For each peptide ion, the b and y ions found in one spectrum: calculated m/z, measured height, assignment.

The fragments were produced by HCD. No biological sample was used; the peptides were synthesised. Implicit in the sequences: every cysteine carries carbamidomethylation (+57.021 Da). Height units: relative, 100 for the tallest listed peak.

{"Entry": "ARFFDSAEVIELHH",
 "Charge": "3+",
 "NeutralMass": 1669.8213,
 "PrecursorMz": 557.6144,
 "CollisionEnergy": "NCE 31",
 "mz_array": [156.077, 228.146, 293.136, 324.677, 362.674, 374.211, 398.193, 406.220, 438.732, 462.714, 474.251, 522.282, 535.262, 568.790, 637.309, 648.346, 724.341, 747.415, 795.378, 876.457, 924.421, 1023.489],
 "intensity_array": [71, 2, 23, 18, 9, 6, 10, 22, 2, 9, 2, 5, 56, 2, 26, 77, 35, 29, 54, 13, 100, 28],
 "label": ["y1", "b2", "y2", "y5++", "b6++", "y6++", "b7++", "y3", "y7++", "b8++", "y8++", "b4", "y4", "b10++", "b5", "y5", "b6", "y6", "b7", "y7", "b8", "b9"]}

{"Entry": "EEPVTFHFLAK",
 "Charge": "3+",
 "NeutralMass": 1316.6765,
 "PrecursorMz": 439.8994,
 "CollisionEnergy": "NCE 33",
 "mz_array": [147.113, 218.150, 239.655, 259.092, 308.184, 331.234, 381.719, 432.242, 478.302, 481.777, 530.303, 615.361, 762.430, 840.389, 863.477, 962.546],
 "intensity_array": [52, 52, 2, 25, 31, 28, 25, 76, 62, 40, 34, 66, 37, 1, 100, 25],
 "label": ["y1", "y2", "y4++", "b2", "y5++", "y3", "y6++", "y7++", "y4", "y8++", "y9++", "y5", "y6", "b7", "y7", "y8"]}

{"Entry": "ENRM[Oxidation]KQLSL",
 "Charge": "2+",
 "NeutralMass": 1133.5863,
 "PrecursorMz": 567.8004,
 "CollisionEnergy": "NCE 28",
 "mz_array": [132.102, 219.134, 244.093, 332.218, 338.166, 400.194, 402.195, 446.258, 458.737, 460.277, 502.253, 503.279, 547.229, 588.372, 675.324, 803.383, 916.467, 1003.499],
 "intensity_array": [8, 56, 3, 18, 3, 9, 49, 4, 100, 8, 76, 35, 11, 5, 39, 45, 22, 2],
 "label": ["y1", "y2", "b2", "y3", "b5++", "b3", "b6++", "y7++", "b7++", "y4", "b8++", "y8++", "b4", "y5", "b5", "b6", "b7", "b8"]}

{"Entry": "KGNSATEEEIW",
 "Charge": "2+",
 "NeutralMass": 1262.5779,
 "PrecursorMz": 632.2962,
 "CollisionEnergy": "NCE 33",
 "mz_array": [205.097, 300.167, 318.181, 387.199, 409.188, 458.236, 473.709, 559.283, 688.326, 817.369, 946.411, 1059.495],
 "intensity_array": [100, 3, 19, 3, 3, 9, 1, 8, 17, 22, 74, 31],
 "label": ["y1", "b3", "y2", "b4", "b8++", "b5", "b9++", "b6", "b7", "b8", "b9", "b10"]}

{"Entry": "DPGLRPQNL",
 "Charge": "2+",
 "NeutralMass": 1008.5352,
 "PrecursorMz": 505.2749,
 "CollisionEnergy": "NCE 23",
 "mz_array": [132.102, 213.087, 246.145, 270.108, 382.706, 383.193, 399.235, 439.728, 447.761, 471.256, 539.294, 627.357, 740.441, 764.405, 797.463, 878.448],
 "intensity_array": [15, 35, 30, 45, 20, 35, 5, 90, 100, 70, 60, 95, 30, 65, 100, 30],
 "label": ["y1", "b2", "y2", "b3", "b7++", "b4", "y7++", "b8++", "y8++", "y4", "b5", "y5", "y6", "b7", "y7", "b8"]}

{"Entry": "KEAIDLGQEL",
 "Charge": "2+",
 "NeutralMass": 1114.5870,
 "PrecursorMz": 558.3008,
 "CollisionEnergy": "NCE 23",
 "mz_array": [132.102, 258.145, 261.145, 329.182, 335.692, 364.203, 389.203, 428.232, 442.266, 446.225, 492.753, 557.293, 559.309, 670.377, 674.336, 727.398, 787.420, 855.457, 984.500],
 "intensity_array": [30, 6, 27, 8, 2, 8, 4, 15, 45, 14, 44, 24, 6, 52, 17, 23, 4, 100, 65],
 "label": ["y1", "b2", "y2", "b3", "b6++", "b7++", "y3", "b8++", "b4", "y4", "b9++", "b5", "y5", "b6", "y6", "b7", "y7", "b8", "b9"]}

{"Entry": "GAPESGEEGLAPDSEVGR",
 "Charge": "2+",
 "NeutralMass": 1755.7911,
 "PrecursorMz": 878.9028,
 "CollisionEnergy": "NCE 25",
 "mz_array": [232.140, 331.209, 355.161, 442.193, 499.215, 547.283, 628.257, 757.300, 759.363, 814.321, 814.874, 830.400, 850.392, 927.405, 943.484, 998.443, 1000.506, 1129.548, 1258.591, 1315.612, 1402.645, 1531.687],
 "intensity_array": [3, 2, 1, 2, 1, 4, 3, 4, 37, 2, 100, 25, 1, 7, 4, 10, 15, 9, 3, 8, 9, 2],
 "label": ["y2", "y3", "b4", "b5", "b6", "y5", "b7", "b8", "y7", "b9", "y16++", "y8", "y17++", "b10", "y9", "b11", "y10", "y11", "y12", "y13", "y14", "y15"]}

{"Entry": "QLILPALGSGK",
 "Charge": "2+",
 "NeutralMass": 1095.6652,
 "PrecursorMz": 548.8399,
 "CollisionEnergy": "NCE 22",
 "mz_array": [242.150, 315.184, 348.188, 355.234, 371.727, 428.269, 461.272, 468.318, 532.309, 629.362, 742.446, 855.530],
 "intensity_array": [20, 8, 5, 14, 9, 2, 2, 5, 3, 100, 21, 25],
 "label": ["b2", "y7++", "y4", "b3", "y8++", "y9++", "y5", "b4", "y6", "y7", "y8", "y9"]}

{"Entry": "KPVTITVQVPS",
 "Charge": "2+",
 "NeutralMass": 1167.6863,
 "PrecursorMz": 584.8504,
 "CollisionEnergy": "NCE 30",
 "mz_array": [203.103, 302.171, 325.223, 434.269, 539.355, 640.403, 739.471, 867.530, 966.598],
 "intensity_array": [100, 5, 1, 3, 4, 5, 9, 23, 43],
 "label": ["y2", "y3", "b3", "b8++", "b5", "b6", "b7", "b8", "b9"]}

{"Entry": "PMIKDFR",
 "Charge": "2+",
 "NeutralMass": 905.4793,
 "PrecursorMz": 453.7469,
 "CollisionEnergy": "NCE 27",
 "mz_array": [175.119, 229.101, 322.187, 339.700, 342.185, 405.221, 437.214, 470.280, 565.309, 585.307, 678.393, 809.434],
 "intensity_array": [7, 50, 100, 6, 10, 19, 12, 2, 35, 35, 75, 40],
 "label": ["y1", "b2", "y2", "y5++", "b3", "y6++", "y3", "b4", "y4", "b5", "y5", "y6"]}

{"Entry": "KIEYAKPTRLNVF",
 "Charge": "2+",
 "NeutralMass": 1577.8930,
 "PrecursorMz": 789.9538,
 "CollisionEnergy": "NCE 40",
 "mz_array": [166.086, 242.186, 265.155, 367.216, 371.229, 534.292, 605.329, 648.383, 733.424, 749.430, 846.483, 931.525, 974.578, 1045.615, 1208.679, 1337.721, 1450.805],
 "intensity_array": [6, 7, 1, 1, 9, 1, 3, 6, 1, 4, 100, 1, 25, 31, 19, 15, 1],
 "label": ["y1", "b2", "y2", "b6++", "b3", "b4", "b5", "y5", "b6", "y6", "y7", "b8", "y8", "y9", "y10", "y11", "y12"]}

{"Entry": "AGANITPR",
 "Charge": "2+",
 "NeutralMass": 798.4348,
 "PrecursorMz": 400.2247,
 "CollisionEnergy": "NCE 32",
 "mz_array": [129.066, 175.119, 200.103, 272.172, 314.146, 373.219, 427.230, 486.303, 600.346, 671.383, 728.405],
 "intensity_array": [48, 33, 14, 56, 11, 100, 3, 67, 77, 19, 20],
 "label": ["b2", "y1", "b3", "y2", "b4", "y3", "b5", "y4", "y5", "y6", "y7"]}

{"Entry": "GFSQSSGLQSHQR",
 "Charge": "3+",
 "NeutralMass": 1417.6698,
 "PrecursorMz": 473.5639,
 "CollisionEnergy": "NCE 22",
 "mz_array": [205.097, 292.129, 303.178, 328.167, 413.220, 420.188, 456.736, 500.252, 527.268, 564.281, 607.797, 655.327, 999.497],
 "intensity_array": [20, 6, 1, 1, 5, 3, 12, 67, 3, 19, 100, 2, 1],
 "label": ["b2", "b3", "y2", "y5++", "y7++", "b4", "y8++", "y9++", "y4", "y10++", "y11++", "y5", "y9"]}